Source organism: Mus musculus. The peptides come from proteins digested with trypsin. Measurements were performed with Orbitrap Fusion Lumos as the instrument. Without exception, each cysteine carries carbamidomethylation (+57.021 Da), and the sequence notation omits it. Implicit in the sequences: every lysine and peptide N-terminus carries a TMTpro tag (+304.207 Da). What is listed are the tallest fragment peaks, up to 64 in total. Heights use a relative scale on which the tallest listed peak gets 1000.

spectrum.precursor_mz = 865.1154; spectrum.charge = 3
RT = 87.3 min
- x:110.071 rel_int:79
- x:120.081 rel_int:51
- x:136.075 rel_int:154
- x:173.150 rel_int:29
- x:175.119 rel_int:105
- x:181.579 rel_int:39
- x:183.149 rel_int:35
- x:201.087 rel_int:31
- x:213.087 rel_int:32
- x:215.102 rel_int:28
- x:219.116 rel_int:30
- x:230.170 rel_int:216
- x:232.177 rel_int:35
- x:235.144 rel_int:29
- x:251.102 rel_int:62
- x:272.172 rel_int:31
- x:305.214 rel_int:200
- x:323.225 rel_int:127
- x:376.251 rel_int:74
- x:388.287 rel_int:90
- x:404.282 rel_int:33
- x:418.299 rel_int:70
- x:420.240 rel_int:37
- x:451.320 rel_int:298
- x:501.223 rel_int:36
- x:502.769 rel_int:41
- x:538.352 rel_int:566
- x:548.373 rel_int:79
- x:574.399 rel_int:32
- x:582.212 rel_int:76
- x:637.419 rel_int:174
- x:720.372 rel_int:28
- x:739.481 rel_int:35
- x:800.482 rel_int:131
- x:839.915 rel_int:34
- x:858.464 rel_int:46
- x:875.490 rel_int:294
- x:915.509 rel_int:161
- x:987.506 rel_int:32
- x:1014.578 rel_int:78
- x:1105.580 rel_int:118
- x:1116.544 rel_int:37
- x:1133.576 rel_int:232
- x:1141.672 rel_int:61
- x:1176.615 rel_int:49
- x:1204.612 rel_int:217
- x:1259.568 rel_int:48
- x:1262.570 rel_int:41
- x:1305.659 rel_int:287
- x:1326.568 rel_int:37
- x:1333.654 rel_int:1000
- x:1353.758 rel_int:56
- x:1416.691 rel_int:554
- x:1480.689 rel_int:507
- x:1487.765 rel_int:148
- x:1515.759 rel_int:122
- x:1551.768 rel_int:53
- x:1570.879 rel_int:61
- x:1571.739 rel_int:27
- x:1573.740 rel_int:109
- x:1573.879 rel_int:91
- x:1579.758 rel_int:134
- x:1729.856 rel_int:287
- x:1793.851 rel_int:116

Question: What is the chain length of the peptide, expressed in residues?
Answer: Its length is 17 residues.

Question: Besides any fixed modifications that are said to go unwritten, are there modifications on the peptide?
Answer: Yes. Mods: oxidation on M10.

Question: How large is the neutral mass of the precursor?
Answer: 2592.324 Da, i.e. (m/z − 1.00728) × 3.

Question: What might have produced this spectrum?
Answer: LRGEDEEAEM[Oxidation]VVDYVSK
P(correct): 99%

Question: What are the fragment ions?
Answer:
- Imm-Y, 136.075
- internal-EA, 201.087
- internal-VD, 215.102
- whole tag, 305.214
- b1, 418.299
- y1, 451.320
- b6++, 502.769
- y2, 538.352
- b2, 574.399
- y3, 637.419
- y4, 800.482
- b12++, 839.915
- b5-NH3, 858.464
- b5, 875.490
- y5, 915.509
- b6-NH3, 987.506
- y6, 1014.578
- a7, 1105.580
- b7-NH3, 1116.544
- b7, 1133.576
- a8, 1176.615
- b8, 1204.612
- a9, 1305.659
- b9, 1333.654
- b10-CH4SO, 1416.691
- b10, 1480.689
- b11-CH4SO, 1515.759
- a11, 1551.768
- b11, 1579.758
- b13-CH4SO, 1729.856
- b13, 1793.851

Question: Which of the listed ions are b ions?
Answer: b1, b2, b5, b6, b7, b8, b9, b10, b11, b12 and b13.

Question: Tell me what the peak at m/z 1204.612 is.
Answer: The ion b8 gives the peak at m/z 1204.612; it corresponds to the first 8 residues (LRGEDEEA), charge 1+.